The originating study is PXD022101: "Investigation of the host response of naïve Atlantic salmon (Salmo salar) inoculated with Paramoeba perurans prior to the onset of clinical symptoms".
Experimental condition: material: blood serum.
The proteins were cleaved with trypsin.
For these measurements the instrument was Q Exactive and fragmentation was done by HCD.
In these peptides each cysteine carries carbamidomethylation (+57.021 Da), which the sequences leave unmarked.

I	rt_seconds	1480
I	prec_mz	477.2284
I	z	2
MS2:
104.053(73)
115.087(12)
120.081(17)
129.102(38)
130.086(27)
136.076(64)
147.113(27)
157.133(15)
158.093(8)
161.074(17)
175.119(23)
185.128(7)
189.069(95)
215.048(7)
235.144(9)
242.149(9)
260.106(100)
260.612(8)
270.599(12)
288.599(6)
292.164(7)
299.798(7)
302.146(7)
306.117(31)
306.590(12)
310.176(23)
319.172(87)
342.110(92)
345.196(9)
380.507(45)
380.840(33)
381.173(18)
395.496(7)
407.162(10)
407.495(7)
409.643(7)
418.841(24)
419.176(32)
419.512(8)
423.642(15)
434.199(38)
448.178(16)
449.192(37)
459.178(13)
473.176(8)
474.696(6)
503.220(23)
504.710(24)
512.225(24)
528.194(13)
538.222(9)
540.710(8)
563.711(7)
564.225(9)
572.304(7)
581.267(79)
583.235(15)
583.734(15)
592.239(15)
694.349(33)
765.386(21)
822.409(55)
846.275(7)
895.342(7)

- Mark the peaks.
  y1 175.119
y3 319.172
y4 434.199
y5 581.267
y6 694.349
y7 765.386
y8 822.409
b2 189.069
b3 260.106
y1-NH3 158.093
y3-NH3 302.146
a2 161.074
internal AL-CO 157.133
internal AL 185.128
internal GAL 242.149
immonium M 104.053
immonium F 120.081

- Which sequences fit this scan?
  MGALFDSGR (0.99)